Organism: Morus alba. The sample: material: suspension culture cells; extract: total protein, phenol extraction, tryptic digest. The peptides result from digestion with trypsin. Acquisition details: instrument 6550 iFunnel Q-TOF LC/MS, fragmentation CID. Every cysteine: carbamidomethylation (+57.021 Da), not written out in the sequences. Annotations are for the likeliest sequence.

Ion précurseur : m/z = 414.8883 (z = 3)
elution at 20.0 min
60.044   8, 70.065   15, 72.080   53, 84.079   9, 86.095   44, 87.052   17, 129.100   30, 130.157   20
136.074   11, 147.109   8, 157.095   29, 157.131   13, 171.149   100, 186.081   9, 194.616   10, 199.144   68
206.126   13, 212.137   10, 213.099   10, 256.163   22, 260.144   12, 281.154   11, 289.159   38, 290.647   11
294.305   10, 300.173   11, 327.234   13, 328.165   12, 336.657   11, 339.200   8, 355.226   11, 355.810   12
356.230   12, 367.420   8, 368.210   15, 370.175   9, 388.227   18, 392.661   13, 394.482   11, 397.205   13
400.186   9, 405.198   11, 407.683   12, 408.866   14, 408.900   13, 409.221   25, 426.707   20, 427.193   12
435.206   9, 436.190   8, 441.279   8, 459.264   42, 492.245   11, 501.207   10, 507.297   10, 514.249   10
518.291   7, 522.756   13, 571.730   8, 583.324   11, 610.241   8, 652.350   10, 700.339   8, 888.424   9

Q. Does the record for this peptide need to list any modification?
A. No modifications to list.

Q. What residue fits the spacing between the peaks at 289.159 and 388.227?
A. The step is 99.068; valine (V) has residue mass 99.068 and matches it.

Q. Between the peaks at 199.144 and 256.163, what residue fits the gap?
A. Here the gap is 57.019, a match for glycine (G) with its residue mass of 57.021.

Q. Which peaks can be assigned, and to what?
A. {"60.044": "immonium S", "72.080": "immonium V", "129.100": "int(VG-CO)", "157.095": "int(VG)", "171.149": "a2", "194.616": "y3(2+)", "199.144": "b2", "256.163": "b3", "289.159": "y2", "327.234": "a4", "355.226": "b4", "388.227": "y3", "407.683": "y9-NH3(2+)", "409.221": "prec-NH3(3+)", "459.264": "y4", "514.249": "y12-NH3(2+)", "522.756": "y12(2+)", "583.324": "b8", "652.350": "b9-H2O", "700.339": "y7-NH3", "888.424": "y10"}

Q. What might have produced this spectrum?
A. VVGVGGGGSNAVNR
Match probability: 0.99

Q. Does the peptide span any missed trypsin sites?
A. None present.

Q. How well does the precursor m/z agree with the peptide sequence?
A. The calculated m/z equals 414.8898; accordingly, the error equals -3.7 ppm.

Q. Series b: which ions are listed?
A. b2, b3, b4 and b8.